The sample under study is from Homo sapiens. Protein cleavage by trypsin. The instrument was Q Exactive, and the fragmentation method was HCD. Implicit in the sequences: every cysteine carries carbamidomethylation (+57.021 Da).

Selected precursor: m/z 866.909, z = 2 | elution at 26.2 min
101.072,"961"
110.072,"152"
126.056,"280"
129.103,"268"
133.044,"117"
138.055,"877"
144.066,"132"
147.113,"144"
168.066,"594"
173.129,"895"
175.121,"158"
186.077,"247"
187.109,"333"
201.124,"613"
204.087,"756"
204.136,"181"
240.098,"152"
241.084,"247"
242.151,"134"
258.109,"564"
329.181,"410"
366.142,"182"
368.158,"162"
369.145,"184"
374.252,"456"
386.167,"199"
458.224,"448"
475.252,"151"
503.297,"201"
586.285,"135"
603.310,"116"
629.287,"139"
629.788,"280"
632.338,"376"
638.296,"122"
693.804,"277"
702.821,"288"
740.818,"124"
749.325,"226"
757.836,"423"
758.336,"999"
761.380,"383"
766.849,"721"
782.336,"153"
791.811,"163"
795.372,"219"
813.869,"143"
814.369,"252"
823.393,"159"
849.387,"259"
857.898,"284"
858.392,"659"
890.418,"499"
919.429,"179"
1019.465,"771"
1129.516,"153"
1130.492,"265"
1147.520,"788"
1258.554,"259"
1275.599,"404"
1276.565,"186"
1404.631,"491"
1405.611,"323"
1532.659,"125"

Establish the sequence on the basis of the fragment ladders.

Neutral mass 1731.803 Da (precursor m/z 866.909, 2+).

y ladder from the C-terminus, baseline water + proton = 19.018:
y1 147.113: +128.095 = K
y3 374.252: +227.139 = perhaps A + R, or L/I + N, or Q + V (order unknown)
y4 503.297: +129.045 = E
y5 632.338: +129.041 = E
y6 761.380: +129.042 = E
y7 890.418: +129.038 = E
y8 1019.465: +129.047 = E
y9 1147.520: +128.055 = Q
y11 1404.631: +257.111 = perhaps A + W, or E + Q (order unknown)
From the final y ion to the full peptide (MH+): 328.18 = a stretch of undetermined residues

b fragments, read from the N-terminus, starting with one proton (1.007):
b2 201.124: +200.117 = perhaps L/I + S, or T + V (order unknown)
b3 329.181: +128.057 = Q
b4 458.224: +129.043 = E
b5 586.285: +128.061 = Q

These singly charged ions give only part of the sequence: [gap 200.117]QEQQEEEEE[gap 227.139]K.

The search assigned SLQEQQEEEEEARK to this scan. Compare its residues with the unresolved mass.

Gap 200.117 -> SL (200.116)
Gap 227.139 -> AR (227.138)
The peptide's calculated mass is 1731.791 Da.

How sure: very strong, 99%
Fragment matches:
imm Q	101.072
y1-H2O	129.103
y1	147.113
a2	173.129
b2	201.124
int. QE-H2O	240.098
int. LQ	242.151
int. QE	258.109
b3	329.181
int. QEQ-H2O	368.158
y3	374.252
int. QEQ	386.167
b4	458.224
y4	503.297
b5	586.285
y10-H2O 2+	629.287
y10-NH3 2+	629.788
y5	632.338
y10 2+	638.296
y11-H2O 2+	693.804
y11 2+	702.821
y12-H2O 2+	757.836
y12-NH3 2+	758.336
y6	761.380
y12 2+	766.849
y13-H2O 2+	814.369
y13 2+	823.393
p-H2O 2+	857.898
p-NH3 2+	858.392
y7	890.418
y8	1019.465
y9-H2O	1129.516
y9-NH3	1130.492
y9	1147.520
y10-NH3	1258.554
y10	1275.599
y11	1404.631
y12	1532.659